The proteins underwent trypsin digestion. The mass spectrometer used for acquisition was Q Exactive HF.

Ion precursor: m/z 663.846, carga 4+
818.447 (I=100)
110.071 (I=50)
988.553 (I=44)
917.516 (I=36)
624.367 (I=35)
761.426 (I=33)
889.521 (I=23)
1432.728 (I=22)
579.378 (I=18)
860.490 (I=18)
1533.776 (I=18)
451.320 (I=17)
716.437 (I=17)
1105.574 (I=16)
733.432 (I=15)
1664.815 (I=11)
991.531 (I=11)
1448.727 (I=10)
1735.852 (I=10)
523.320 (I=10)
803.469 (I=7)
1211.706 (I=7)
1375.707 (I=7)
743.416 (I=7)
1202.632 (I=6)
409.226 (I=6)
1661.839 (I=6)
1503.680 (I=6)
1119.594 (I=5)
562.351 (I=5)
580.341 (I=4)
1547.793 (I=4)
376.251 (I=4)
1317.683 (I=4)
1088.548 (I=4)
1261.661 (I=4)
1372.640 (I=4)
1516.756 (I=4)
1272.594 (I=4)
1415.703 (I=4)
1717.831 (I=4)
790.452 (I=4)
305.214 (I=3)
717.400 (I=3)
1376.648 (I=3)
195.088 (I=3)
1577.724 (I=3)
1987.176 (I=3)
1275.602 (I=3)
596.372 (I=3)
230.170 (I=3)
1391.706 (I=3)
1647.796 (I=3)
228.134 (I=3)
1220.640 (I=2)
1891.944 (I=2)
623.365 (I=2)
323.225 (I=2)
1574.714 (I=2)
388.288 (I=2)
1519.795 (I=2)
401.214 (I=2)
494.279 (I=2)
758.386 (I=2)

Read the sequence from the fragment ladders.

A neutral mass of 2651.355 Da follows from the precursor at m/z 663.846 with charge 4+.

For the y series, read from the C-terminus and start from water plus a proton (19.018):
y1 451.320: +432.302 = K(+304.21)
y2 579.378: +128.058 = Q
y3 716.437: +137.059 = H
y4 803.469: +87.032 = S
y5 860.490: +57.021 = G
y6 991.531: +131.041 = M
y7 1105.574: +114.043 = N
y? 1261.661: +156.087 = possibly R, or G + V
y? 1375.707: +114.046 = maybe N, or G + G
y? 1432.728: +57.021 = G
y? 1533.776: +101.048 = T
y? 1664.815: +131.039 = M
y? 1735.852: +71.037 = A
y? 1891.944: +156.092 = possibly R, or G + V
Remaining mass between the last y ion and MH+: 760.42 = a gap, left open

The b-ion series, read from the N-terminus, with a start of 1.007 (one proton):
b1 376.251: +375.244 = A with the terminal +304.21
b2 523.320: +147.069 = F
b3 624.367: +101.047 = T
b4 761.426: +137.059 = H
b5 818.447: +57.021 = G
b6 917.516: +99.069 = V
b7 988.553: +71.037 = A
b8 1119.594: +131.041 = M
b9 1220.640: +101.046 = T
b? 1391.706: +171.066 = possibly G + N
b? 1448.727: +57.021 = G
b? 1547.793: +99.066 = V
b? 1661.839: +114.046 = N

Putting the steps together: [TMTpro]-AFTHGVAMTG<114.046>GVNMGSHQK[TMTpro]. This is not a full sequence.

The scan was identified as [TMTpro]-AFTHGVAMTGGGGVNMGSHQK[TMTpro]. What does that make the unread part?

114.046 Da is GG, whose residues add up to 114.043.
Peptide mass: 2651.356 Da (calculated).

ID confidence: 99%
Peaks accounted for:
  110.071 imm(H)
  195.088 int(HG)
  228.134 int(GVA)
  305.214 tag ion
  376.251 b1
  451.320 y1
  523.320 b2
  562.351 y2-NH3
  579.378 y2
  596.372 a3
  624.367 b3
  716.437 y3
  733.432 a4
  743.416 b4-H2O
  758.386 y13-H2O^2
  761.426 b4
  790.452 a5
  803.469 y4
  818.447 b5
  860.490 y5
  889.521 a6
  917.516 b6
  988.553 b7
  991.531 y6
  1088.548 y7-NH3
  1105.574 y7
  1119.594 b8
  1202.632 b9-H2O
  1220.640 b9
  1261.661 y9
  1375.707 y11
  1391.706 b12
  1415.703 y12-NH3
  1432.728 y12
  1448.727 b13
  1516.756 y13-NH3
  1519.795 a14
  1533.776 y13
  1547.793 b14
  1647.796 y14-NH3
  1661.839 b15
  1664.815 y14
  1717.831 y15-H2O
  1735.852 y15
  1891.944 y17